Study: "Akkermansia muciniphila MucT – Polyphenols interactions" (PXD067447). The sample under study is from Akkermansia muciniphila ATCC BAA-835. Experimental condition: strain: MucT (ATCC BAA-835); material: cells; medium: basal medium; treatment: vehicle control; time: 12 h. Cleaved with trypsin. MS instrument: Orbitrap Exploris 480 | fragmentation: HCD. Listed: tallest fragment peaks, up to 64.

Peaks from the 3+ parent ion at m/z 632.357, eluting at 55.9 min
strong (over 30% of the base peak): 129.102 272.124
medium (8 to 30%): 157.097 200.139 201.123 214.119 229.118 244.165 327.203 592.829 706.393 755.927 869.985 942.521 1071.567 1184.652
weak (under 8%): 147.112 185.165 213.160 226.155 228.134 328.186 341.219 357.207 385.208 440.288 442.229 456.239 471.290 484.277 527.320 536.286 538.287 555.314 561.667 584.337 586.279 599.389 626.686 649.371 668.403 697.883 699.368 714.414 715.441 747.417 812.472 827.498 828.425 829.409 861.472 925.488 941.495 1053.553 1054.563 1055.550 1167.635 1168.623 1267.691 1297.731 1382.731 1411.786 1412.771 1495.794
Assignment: GVDLVNLLEDIDKNLPK
Est. probability: 99%
Modifications: none
Chemical formula: C84H143N21O28
Explained intensity: 87%
Bonds covered: 14 of 16
From protein: Ribosome-binding factor A (rbfA, B2UQQ2)
Neutral mass: 1894.049 Da
Assignments: y1+ +K at 147.112, y2+ +P at 244.165, y4+ +NL at 471.290, y5+ +K at 599.389, y6+ +D at 714.414, y7+ +I at 827.498, y8+ +D at 942.521, y9+ +E at 1071.567, y9++ at 536.286, y10+ +L at 1184.652, y10++ at 592.829, y11+ +L at 1297.731, y11++ at 649.371, y12+ +N at 1411.786, y12++ at 706.393, y13++ +V at 755.927, y14++ +L at 812.472, y15++ +D at 869.985, b2+ +GV at 157.097, b3+ +D at 272.124, b4+ +L at 385.208, b5+ +V at 484.277, y2-H2O+ at 226.155, y9-H2O+ at 1053.553, y10-NH3+ at 1167.635, y12-NH3++ at 697.883, y13-NH3++ at 747.417, y15-NH3++ at 861.472, a2+ at 129.102, int LV-CO at 185.165, int NL-CO at 200.139, int DL-CO at 201.123, int LV at 213.160, int VN at 214.119, int NL at 228.134, int DL at 229.118, int LVN at 327.203, int VDL at 328.186, int NLL at 341.219, int LVNL at 440.288, int DLVN at 442.229, y9-H2O+ isotope at 1054.563